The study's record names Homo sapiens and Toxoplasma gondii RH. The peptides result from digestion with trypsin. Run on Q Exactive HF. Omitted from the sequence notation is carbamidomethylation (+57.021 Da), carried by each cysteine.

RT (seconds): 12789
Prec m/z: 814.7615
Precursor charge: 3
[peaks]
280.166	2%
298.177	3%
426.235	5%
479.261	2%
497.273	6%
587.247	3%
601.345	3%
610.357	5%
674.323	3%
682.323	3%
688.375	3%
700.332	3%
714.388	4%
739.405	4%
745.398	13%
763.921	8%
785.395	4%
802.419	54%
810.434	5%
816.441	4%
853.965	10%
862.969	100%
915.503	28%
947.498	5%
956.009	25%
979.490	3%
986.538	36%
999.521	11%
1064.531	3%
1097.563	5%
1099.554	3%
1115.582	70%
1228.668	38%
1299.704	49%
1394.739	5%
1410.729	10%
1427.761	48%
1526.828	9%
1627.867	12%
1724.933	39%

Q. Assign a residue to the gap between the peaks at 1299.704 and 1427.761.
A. The gap equals 128.057 and corresponds to glutamine (Q), which has a residue mass of 128.059.

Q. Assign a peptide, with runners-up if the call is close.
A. ITTESWPTVQAIEALGGSGGRPSK (99%)

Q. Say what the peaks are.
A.
298.177: b3-H2O
426.235: PTVQ internal
497.273: PTVQA internal
601.345: y6
610.357: PTVQAI internal
688.375: y7
700.332: b6-H2O
714.388: y15++
745.398: y8
763.921: y16++
785.395: y9-NH3
802.419: y9
853.965: y18-H2O++
862.969: y18++
915.503: y10
947.498: y19-NH3++
956.009: y19++
986.538: y11
999.521: y20++
1097.563: y12-H2O
1115.582: y12
1228.668: y13
1299.704: y14
1410.729: y15-NH3
1427.761: y15
1526.828: y16
1627.867: y17
1724.933: y18

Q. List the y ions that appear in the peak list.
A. y6, y7, y8, y9, y10, y11, y12, y13, y14, y15, y16, y17, y18, y19 and y20.

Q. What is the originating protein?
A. Peptidyl-prolyl cis-trans isomerase (BN1205_051860, B9PYI6, Toxoplasma gondii), residues 145 to 168.

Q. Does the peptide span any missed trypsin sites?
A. No missed cleavages.

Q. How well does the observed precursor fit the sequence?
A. The error is +3.1 ppm relative to the theoretical m/z of 814.7590.